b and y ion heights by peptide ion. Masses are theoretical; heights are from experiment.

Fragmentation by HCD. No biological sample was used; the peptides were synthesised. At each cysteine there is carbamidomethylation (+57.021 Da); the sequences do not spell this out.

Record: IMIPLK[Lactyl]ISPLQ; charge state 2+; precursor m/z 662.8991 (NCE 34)
147.076	100	y1
245.132	83	b2
260.160	25	y2
357.213	64	y3
358.216	21	b3
444.245	62	y4
455.269	7	b4
557.329	3	y5
568.353	6	b5
768.469	34	b6
881.553	3	b7
967.582	12	y8
968.585	5	b8
1065.638	2	b9

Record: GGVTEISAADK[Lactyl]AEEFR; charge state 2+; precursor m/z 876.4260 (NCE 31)
115.050	1	b2
175.119	14	y1
214.119	15	b3
315.166	17	b4
322.187	23	y2
444.209	25	b5
451.230	11	y3
519.249	1	y8^2
557.293	8	b6
580.273	14	y4
598.283	1	y10^2
644.325	2	b7
651.310	16	y5
651.315	16	b13^2
654.825	1	y11^2
715.362	2	b8
769.870	1	y13^2
786.399	2	b9
819.404	1	y14^2
847.915	1	y15^2
851.426	24	y6
966.453	27	y7
1037.490	35	y8
1108.527	41	y9
1172.579	1	b12
1195.559	100	y10
1308.643	34	y11
1437.686	9	y12
1538.733	3	y13

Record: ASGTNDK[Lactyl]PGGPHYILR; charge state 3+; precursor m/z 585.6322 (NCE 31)
159.076	31	b2
175.119	30	y1
216.098	8	b3
288.203	9	y2
351.208	1	y5^2
399.735	12	y6^2
401.287	7	y3
422.196	1	b8^2
428.245	10	y7^2
456.756	16	y8^2
505.283	100	y9^2
546.215	1	b6
564.350	9	y4
605.341	38	y10^2
662.854	8	y11^2
701.409	1	y5
719.875	8	y12^2
734.347	1	b14^2
746.332	1	b7
770.399	5	y13^2
790.889	1	b15^2
798.462	13	y6
798.910	9	y14^2
843.384	2	b8
855.484	3	y7
900.406	3	b9
912.505	9	y8
1009.558	55	y9
1209.674	5	y10
1324.701	2	y11
1438.744	1	y12

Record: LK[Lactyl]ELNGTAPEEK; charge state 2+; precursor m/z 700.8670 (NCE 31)
147.113	23	y1
276.155	21	y2
314.207	76	b2
366.182	2	y7^2
405.198	7	y3
443.250	53	b3
502.251	100	y4
556.334	5	b4
573.288	20	y5
627.814	1	b11^2
644.325	4	y11^2
674.336	12	y6
727.398	1	b6
731.357	27	y7
845.400	28	y8
899.483	3	b8
958.484	33	y9
1087.527	55	y10
1287.643	3	y11

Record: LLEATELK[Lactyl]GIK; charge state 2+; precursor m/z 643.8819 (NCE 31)
147.113	42	y1
227.175	100	b2
260.197	4	y2
317.218	21	y3
356.218	20	b3
427.255	3	b4
430.758	1	y7^2
517.334	11	y4
528.303	1	b5
630.419	17	y5
657.345	4	b6
759.461	12	y6
770.429	2	b7
860.509	13	y7
931.546	9	y8
1027.567	5	b9
1060.589	16	y9
1173.672	1	y10

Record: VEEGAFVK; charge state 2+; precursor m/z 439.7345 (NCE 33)
147.113	64	y1
229.118	65	b2
232.647	4	y4^2
246.181	50	y2
393.250	43	y3
464.287	14	y4
521.308	49	y5
633.288	4	b6
650.351	100	y6
732.356	5	b7
779.393	85	y7

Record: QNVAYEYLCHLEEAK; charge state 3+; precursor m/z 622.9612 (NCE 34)
147.113	59	y1
218.150	61	y2
243.109	30	b2
347.193	11	y3
443.708	24	y7^2
476.235	28	y4
500.250	15	y8^2
581.782	52	y9^2
589.319	43	y5
646.303	15	y10^2
726.378	57	y6
727.835	58	y11^2
763.353	47	y12^2
886.409	100	y7
999.493	66	y8
1162.556	66	y9
1291.599	29	y10
1454.662	18	y11

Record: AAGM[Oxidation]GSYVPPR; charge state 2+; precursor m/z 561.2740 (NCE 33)
143.081	5	b2
175.119	34	y1
200.103	13	b3
272.172	100	y2
347.138	4	b4
369.224	76	y3
468.293	14	y4
631.356	17	y5
718.388	10	y6
775.410	31	y7
922.445	2	y8
979.467	7	y9

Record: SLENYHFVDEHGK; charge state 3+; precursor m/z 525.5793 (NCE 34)
147.113	23	y1
201.123	60	b2
204.134	47	y2
330.166	3	b3
341.193	39	y3
470.236	40	y4
484.733	47	y8^2
566.265	18	y9^2
585.263	32	y5
623.286	23	y10^2
684.331	46	y6
687.807	54	y11^2
744.331	4	b6
744.349	4	y12^2
831.400	100	y7
968.458	41	y8
1131.522	8	y9

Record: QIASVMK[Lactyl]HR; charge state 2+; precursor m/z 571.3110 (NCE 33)
175.119	27	y1
242.150	9	b2
312.178	14	y2
313.187	5	b3
322.171	5	y4^2
371.705	4	y5^2
415.221	7	y6^2
415.726	3	b7^2
450.740	8	y7^2
507.282	3	y8^2
512.294	18	y3
643.334	48	y4
742.403	25	y5
829.435	42	y6
830.444	16	b7
900.472	100	y7
1013.556	5	y8

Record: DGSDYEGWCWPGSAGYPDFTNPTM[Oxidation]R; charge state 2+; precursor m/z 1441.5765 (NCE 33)
175.119	52	y1
260.088	30	b3
375.115	48	b4
520.255	89	y4
538.178	35	b5
634.298	32	y5
667.221	33	b6
882.414	45	y7
1094.494	100	y9
1626.722	37	y15